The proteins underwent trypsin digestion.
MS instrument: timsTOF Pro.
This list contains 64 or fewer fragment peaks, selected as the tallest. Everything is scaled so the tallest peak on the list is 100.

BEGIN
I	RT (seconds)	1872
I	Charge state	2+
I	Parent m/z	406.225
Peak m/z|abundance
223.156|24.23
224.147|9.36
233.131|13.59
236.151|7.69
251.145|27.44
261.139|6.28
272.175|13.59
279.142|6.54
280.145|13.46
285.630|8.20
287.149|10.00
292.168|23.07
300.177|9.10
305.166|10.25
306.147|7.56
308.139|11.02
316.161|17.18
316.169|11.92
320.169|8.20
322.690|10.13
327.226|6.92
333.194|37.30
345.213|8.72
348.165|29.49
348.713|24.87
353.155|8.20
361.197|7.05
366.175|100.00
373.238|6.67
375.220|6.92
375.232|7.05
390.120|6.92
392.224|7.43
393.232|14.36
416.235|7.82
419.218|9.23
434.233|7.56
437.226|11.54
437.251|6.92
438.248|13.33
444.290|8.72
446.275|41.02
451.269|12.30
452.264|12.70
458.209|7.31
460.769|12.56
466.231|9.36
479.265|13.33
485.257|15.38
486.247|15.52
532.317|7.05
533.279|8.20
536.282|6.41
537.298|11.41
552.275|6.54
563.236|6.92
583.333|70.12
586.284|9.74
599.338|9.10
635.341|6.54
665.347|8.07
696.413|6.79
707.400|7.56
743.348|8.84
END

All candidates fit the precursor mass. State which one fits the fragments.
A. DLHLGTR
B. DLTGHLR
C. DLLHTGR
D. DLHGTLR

Chosen: A (DLHLGTR).

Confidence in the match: confident
Explained peaks:
- y3, 333.194
- y4, 446.275
- y5, 583.333
- y5²⁺, 292.168
- y6, 696.413
- y6²⁺, 348.713
- b3, 366.175
- b4, 479.265
- b5, 536.282
- y3-NH3, 316.161
- b3-H2O, 348.165
- a4, 451.269